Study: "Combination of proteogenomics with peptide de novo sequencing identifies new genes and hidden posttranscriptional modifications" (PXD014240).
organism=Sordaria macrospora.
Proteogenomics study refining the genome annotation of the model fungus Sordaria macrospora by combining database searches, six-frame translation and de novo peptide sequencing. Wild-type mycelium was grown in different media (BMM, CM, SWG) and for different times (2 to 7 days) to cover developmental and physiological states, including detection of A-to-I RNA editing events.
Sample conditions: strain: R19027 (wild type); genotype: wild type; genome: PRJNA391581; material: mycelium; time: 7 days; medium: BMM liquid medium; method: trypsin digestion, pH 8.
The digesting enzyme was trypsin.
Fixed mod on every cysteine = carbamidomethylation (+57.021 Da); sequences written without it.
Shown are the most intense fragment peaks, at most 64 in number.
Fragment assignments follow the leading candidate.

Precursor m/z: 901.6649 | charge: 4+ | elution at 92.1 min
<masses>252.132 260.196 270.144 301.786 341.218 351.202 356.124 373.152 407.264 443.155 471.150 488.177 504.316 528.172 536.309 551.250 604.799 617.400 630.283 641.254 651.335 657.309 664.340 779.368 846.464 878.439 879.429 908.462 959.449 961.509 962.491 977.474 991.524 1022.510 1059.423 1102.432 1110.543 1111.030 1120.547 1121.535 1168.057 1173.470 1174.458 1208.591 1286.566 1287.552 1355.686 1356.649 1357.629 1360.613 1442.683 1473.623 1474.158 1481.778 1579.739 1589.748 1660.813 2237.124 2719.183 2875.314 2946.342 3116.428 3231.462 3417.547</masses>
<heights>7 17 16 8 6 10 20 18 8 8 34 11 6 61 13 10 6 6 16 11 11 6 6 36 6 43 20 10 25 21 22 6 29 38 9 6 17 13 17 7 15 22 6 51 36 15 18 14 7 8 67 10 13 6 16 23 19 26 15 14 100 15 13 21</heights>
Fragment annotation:
ion	m/z
y2 +LK	260.196
y3 +F	407.264
y4 +E	536.309
y5 +D	651.335
y7 +EK	908.462
y8 +N	1022.510
y9 +W	1208.591
y9^2	604.799
y10 +F	1355.686
y11 +S	1442.683
y12 +F	1589.748
y13 +A	1660.813
y18^2	1110.543
y22	2719.183
y24 +GV	2875.314
y25 +A	2946.342
y27 +GI	3116.428
y28 +D	3231.462
y30 +GE	3417.547
b3 +WGE	373.152
b4 +D	488.177
y14-H2O^2	878.439
int IAGV	341.218
ID: WGEDGIAGVCDSHGFQNIAFSFWNEKDEFLK [0.99]
Calculated mass: 3602.6201 Da | Bond coverage: 18 of 30 | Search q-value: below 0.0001 | Species: Sordaria macrospora | Observed mass: 3602.630 Da